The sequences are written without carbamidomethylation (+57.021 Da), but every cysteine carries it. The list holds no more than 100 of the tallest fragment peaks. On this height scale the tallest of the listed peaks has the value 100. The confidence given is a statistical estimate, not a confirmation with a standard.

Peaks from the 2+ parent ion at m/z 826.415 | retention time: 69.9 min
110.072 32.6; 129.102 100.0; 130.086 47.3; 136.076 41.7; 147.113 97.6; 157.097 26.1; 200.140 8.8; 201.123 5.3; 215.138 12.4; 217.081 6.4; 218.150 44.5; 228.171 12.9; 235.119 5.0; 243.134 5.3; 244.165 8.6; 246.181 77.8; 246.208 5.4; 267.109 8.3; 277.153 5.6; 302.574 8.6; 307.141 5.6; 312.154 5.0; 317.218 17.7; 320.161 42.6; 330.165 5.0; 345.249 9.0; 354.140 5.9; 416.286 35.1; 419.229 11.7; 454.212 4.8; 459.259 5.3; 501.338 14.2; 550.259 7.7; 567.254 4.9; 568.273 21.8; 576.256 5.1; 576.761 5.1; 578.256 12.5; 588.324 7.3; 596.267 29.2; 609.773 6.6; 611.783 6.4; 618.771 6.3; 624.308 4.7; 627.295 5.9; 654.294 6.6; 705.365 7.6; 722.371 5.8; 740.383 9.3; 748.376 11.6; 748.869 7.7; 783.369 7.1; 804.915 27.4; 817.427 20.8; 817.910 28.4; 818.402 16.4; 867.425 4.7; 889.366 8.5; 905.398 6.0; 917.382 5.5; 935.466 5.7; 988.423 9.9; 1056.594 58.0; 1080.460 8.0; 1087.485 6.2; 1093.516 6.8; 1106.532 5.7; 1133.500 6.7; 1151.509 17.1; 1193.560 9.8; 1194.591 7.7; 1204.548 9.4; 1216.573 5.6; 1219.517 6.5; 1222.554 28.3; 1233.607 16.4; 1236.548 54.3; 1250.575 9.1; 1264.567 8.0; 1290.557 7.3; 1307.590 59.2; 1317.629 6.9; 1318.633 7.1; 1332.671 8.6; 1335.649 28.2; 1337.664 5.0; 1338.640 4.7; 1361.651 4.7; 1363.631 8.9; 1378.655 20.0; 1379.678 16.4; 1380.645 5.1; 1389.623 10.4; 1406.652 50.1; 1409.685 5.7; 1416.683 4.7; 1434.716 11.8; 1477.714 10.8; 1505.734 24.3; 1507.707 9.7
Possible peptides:
- (carb)-IYVNSDRETDAVVK [0.90]
Elemental formula: C70H114N20O26 | Matched intensity: 52% | Cleavages seen: 8 of 13 | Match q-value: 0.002 | Observed mass: 1650.815 Da | Order not shown by the fragments: N4-D6, R7-D10
Interpreted peaks: 129.102 [a1]; 130.086 [y1-NH3]; 136.076 [Imm-Y]; 147.113 [y1]; 157.097 [b1]; 217.081 [internal TD]; 228.171 [y2-H2O]; 246.181 [y2]; 320.161 [b2]; 345.249 [y3]; 416.286 [y4]; 419.229 [b3]; 459.259 [y8²⁺]; 609.773 [b10-H2O²⁺]; 654.294 [b11²⁺]; 748.376 [y13²⁺]; 817.910 [p-NH3²⁺]; 1216.573 [y11-NH3]; 1219.517 [b10-NH3]; 1233.607 [y11]; 1236.548 [b10]; 1290.557 [b11-NH3]; 1307.590 [b11]; 1332.671 [y12]; 1378.655 [a12]; 1389.623 [b12-NH3]; 1406.652 [b12]; 1505.734 [b13]

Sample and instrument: The sample comes from Tenebrio molitor. Experimental condition: material: ovary; time: 1 days post-eclosion. Enzymatic digestion was performed using trypsin. Fragmentation was carried out by HCD, with Q Exactive HF as the instrument.